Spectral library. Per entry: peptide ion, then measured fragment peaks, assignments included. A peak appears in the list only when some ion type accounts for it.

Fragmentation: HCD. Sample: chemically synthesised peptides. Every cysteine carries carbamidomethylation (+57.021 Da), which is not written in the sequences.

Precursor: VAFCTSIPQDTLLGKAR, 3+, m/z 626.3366
120.08	3142 = immonium F
143.12	1472 = a2
171.11	2024 = b2
226.12	418 = int. PQ
262.08	519 = int. CT
280.11	358 = int. FC-CO
308.11	1113 = int. FC
318.18	572 = b3
331.11	667 = int. CTS-H2O
341.14	576 = int. PQD
349.12	422 = int. CTS
379.75	310 = y7++
431.27	1032 = y4
520.61	600 = y14+++
544.36	846 = y5
549.82	9999 = y10++
569.64	984 = y15+++
606.36	1164 = y11++
649.88	1236 = y12++
657.44	378 = y6
691.39	305 = y13-H2O++
700.40	3713 = y13++
758.49	575 = y7
780.41	2566 = y14++
853.95	1448 = y15++
873.51	884 = y8
889.46	616 = y16++
1001.57	357 = y9
1098.62	5620 = y10
Estimated probability: 99%

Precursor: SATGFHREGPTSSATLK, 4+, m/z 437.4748
110.07	2783 = immonium H
120.08	2705 = immonium F
129.10	9999 = y1-H2O
130.09	4338 = y1-NH3
131.08	7450 = a2
147.11	6489 = y1
159.08	2998 = b2
197.13	1598 = int. TL-H2O
215.14	1686 = int. TL
260.20	1612 = y2
361.24	1527 = y3
519.32	1865 = y5
562.76	1110 = b11-NH3++
605.78	2074 = b12-H2O++
606.34	1272 = y6
642.34	2345 = y12++
744.38	1185 = y14++
Estimated probability: 99%